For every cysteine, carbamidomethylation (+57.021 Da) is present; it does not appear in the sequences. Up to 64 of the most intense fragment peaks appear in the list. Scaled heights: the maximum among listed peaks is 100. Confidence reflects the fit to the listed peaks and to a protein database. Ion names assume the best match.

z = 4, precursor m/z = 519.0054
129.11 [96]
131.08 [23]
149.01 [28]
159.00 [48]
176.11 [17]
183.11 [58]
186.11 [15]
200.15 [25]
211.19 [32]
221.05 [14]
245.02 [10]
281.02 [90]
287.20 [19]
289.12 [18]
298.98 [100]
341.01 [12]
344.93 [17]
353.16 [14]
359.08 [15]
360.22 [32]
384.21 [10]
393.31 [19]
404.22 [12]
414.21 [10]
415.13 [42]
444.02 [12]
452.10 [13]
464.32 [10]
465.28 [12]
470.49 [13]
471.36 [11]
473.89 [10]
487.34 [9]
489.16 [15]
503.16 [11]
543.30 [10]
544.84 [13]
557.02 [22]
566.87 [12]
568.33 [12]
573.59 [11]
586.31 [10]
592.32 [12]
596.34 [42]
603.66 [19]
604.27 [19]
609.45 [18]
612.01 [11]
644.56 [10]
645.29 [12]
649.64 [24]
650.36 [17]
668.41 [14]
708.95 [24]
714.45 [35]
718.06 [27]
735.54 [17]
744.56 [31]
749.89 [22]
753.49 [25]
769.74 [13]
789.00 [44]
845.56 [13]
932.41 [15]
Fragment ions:
131.08 → a2
159.00 → b2
287.20 → b3
289.12 → y3
360.22 → y4
384.21 → b4
489.16 → y5
568.33 → b6
586.31 → y6-H2O
596.34 → y18³⁺
604.27 → y6
668.41 → y13²⁺
718.06 → y14²⁺
735.54 → b15²⁺
753.49 → y15²⁺
789.00 → y16²⁺
845.56 → y17²⁺
932.41 → y10
Rank 1: TGQPLAAVEHHAGEADEAKAA, 99%
PTMs: none
Theoretical neutral mass: 2071.9923 Da
Mass error: +0.1 ppm
Share of listed intensity explained: 28%
Cleavages seen: 12 of 20
Measured neutral mass: 2071.992 Da

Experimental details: Species listed for the study: Rhizobium sp. Leaf68 and Sphingomonas sp. Leaf257. Protease used: trypsin. Run on Orbitrap Fusion, fragmented with HCD. Fragment masses are of low resolution, good to about 0.5 m/z.